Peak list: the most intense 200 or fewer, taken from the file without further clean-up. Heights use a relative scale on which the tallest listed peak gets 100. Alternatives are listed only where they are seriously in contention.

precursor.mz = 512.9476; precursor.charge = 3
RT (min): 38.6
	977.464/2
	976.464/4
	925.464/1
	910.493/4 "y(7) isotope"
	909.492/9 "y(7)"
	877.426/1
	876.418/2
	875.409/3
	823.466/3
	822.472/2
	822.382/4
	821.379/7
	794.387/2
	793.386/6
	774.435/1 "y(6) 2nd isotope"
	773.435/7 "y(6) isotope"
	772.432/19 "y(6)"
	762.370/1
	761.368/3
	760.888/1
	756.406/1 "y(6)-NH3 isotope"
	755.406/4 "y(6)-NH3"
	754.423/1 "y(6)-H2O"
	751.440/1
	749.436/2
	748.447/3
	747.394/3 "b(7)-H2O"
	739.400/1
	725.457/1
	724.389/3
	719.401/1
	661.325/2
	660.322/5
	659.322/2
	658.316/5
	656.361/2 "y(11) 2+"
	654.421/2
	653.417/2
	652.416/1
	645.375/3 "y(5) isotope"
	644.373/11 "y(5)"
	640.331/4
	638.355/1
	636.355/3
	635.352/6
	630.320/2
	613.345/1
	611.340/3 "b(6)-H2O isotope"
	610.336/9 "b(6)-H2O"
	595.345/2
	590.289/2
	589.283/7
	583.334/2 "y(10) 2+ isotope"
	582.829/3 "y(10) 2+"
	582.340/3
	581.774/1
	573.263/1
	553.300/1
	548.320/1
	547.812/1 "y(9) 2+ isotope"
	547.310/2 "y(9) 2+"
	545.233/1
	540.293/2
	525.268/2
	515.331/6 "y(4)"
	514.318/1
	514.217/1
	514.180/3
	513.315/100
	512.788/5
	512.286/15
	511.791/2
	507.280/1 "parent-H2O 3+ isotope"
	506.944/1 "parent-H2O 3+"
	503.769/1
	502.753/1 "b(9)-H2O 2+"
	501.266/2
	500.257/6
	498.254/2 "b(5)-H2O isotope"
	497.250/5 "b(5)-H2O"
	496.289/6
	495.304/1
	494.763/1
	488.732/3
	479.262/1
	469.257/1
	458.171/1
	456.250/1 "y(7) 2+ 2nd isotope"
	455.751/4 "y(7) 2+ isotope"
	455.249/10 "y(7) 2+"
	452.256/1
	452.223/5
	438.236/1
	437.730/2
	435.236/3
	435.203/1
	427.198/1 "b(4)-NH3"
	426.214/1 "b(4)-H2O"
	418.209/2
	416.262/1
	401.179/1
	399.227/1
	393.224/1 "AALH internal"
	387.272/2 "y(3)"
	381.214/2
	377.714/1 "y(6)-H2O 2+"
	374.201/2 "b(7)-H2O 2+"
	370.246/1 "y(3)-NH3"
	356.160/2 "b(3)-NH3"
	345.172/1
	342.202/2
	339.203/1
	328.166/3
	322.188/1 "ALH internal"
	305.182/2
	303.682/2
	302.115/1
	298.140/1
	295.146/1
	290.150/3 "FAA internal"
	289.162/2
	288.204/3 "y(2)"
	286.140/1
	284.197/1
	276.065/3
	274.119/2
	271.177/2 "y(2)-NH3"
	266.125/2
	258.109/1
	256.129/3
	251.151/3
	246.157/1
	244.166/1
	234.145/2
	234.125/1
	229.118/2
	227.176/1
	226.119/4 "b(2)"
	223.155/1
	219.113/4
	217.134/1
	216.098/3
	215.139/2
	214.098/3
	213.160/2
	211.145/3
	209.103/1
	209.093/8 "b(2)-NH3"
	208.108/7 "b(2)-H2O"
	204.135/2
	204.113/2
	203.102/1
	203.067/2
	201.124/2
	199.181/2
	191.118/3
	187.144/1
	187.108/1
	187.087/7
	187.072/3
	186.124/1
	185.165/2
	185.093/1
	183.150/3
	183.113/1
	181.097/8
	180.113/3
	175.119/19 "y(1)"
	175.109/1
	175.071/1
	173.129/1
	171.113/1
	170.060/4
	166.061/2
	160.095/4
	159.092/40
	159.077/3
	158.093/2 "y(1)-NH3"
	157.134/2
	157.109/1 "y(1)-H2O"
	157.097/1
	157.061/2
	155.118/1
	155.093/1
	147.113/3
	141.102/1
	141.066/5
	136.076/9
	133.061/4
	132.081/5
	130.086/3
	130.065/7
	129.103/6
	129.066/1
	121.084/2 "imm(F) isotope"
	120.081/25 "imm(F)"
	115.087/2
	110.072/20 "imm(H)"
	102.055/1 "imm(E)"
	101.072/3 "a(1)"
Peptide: QPFAALHQEQVLR (very strong, 99%)
Modified residues: none; Chemical formula: C69H109N21O19; Calculated monoisotopic mass: 1535.8209 Da; Precursor error: +0.1 ppm; Matched intensity: 32%; Bonds covered: 10 of 12; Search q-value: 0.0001; From protein: Caspase recruitment domain-containing protein 9 (CARD9, Q9H257); Position in protein: 463-475; Residues whose order the peaks leave open: Q1-P2, A5-L6
Probably mixed in: TTALIFSSGK (2+), giving 147.113 (y(1)), 203.102 (b(2)), 204.135 (y(2)), 525.268 (y(5)), 638.355 (y(6)), 751.440 (y(7)), 822.472 (y(8))

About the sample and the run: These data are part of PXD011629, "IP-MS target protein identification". The sample: material: SDS-PAGE gel band of immunoprecipitate; treatment: immunoprecipitation with monoclonal antibody; extract: antibody pull-down, in-gel digest. Protein digestion was performed with trypsin. The method of fragmentation was HCD.